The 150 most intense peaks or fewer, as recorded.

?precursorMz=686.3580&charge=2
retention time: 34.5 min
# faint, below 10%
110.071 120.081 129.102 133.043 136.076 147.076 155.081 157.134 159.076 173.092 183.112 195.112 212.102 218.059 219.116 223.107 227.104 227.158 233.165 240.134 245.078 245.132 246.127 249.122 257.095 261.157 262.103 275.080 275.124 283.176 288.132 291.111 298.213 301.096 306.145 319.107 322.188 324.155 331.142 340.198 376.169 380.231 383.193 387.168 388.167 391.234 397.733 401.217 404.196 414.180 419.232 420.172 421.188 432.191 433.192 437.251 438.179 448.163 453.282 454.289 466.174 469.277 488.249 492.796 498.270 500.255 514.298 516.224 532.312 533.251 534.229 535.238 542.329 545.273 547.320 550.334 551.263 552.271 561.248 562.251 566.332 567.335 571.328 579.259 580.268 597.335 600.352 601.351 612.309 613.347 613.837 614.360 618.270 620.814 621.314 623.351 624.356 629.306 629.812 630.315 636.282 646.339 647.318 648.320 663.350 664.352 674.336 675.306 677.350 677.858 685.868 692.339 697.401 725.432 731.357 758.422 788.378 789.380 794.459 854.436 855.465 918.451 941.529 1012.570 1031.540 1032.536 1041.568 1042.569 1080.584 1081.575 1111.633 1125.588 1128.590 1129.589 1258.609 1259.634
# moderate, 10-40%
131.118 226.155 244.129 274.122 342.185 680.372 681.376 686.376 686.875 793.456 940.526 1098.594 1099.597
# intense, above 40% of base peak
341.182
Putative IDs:
  LC(cam)GTFLGGPKPPQ, 99%
Error: -0.2 ppm
Matched intensity: 72%
Bond coverage: 12 of 12
Measured neutral mass: 1370.701 Da
Marked peaks:
120.081	Imm-F
133.043	Imm-C(cam)
147.076	y1
155.081	internal-GP
159.076	internal-GT
195.112	internal-PP
212.102	internal-GGP
218.059	internal-C(cam)G
226.155	internal-PK
227.104	y2-NH3
227.158	internal-PK M+1
233.165	internal-FL-CO
244.129	y2
245.132	y2 M+1
246.127	a2
249.122	internal-TF
261.157	internal-FL
274.122	b2
275.124	b2 M+1
283.176	internal-GPK
288.132	internal-GTF-H2O
301.096	internal-C(cam)GT-H2O
306.145	internal-GTF
319.107	internal-C(cam)GT
324.155	y3-NH3
331.142	b3
340.198	internal-GGPK
341.182	y3
342.185	y3 M+1
380.231	internal-GPKP
404.196	a4
414.180	b4-H2O
419.232	internal-GTFL
432.191	b4
433.192	b4 M+1
466.174	internal-C(cam)GTF
469.277	y4
551.263	a5
552.271	a5 M+1
561.248	b5-H2O
562.251	b5-H2O M+1
566.332	y5
567.335	y5 M+1
579.259	b5
620.814	y12-H2O++
621.314	y12-H2O++ M+1
623.351	y6
624.356	y6 M+1
629.812	y12++
630.315	y12++ M+1
663.350	y7-NH3
664.352	a6
674.336	b6-H2O
677.350	p-H2O++
677.858	p-H2O++ M+1
680.372	y7
681.376	y7 M+1
692.339	b6
731.357	b7-H2O
788.378	b8-H2O
789.380	b8-H2O M+1
793.456	y8
794.459	y8 M+1
940.526	y9
941.529	y9 M+1
1031.540	b10
1032.536	b10 M+1
1041.568	y10
1042.569	y10 M+1
1080.584	y11-H2O
1098.594	y11
1099.597	y11 M+1
1128.590	b11
1129.589	b11 M+1

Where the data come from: Fragmentation mode: HCD. The peptides are synthetic standards.